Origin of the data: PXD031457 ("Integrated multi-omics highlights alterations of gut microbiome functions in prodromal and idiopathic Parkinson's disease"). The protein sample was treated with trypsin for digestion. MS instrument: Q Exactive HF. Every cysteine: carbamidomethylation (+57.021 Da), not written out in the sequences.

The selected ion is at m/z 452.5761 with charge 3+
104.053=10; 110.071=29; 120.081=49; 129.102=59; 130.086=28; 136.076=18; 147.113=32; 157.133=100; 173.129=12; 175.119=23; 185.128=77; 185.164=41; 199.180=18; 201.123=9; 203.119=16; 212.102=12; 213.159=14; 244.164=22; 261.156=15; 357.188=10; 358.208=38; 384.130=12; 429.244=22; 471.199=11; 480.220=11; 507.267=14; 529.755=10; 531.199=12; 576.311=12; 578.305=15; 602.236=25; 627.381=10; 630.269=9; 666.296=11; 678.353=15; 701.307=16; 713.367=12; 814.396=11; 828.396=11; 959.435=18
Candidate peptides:
* IALVMDHFAPNK - 0.99
Calculated monoisotopic mass: 1354.7067 Da | Mass error: -0.2 ppm | Matched intensity: 74% | Neutral mass: 1354.706 Da | Order not fixed by the main ion series: I1-A2
Assigned peaks:
ion	m/z
M immonium	104.053
H immonium	110.071
F immonium	120.081
y1-H2O	129.102
y1-NH3	130.086
y1	147.113
a2	157.133
b2	185.128
int LV-CO	185.164
int PN	212.102
int LV	213.159
y2	261.156
y6^2+	357.188
y3	358.208
int MDH	384.130
y4	429.244
int DHFA	471.199
y8^2+	480.220
y9^2+	529.755
int MDHF	531.199
y5	576.311
precursor^2+	678.353
y6	713.367
y7	828.396
y8	959.435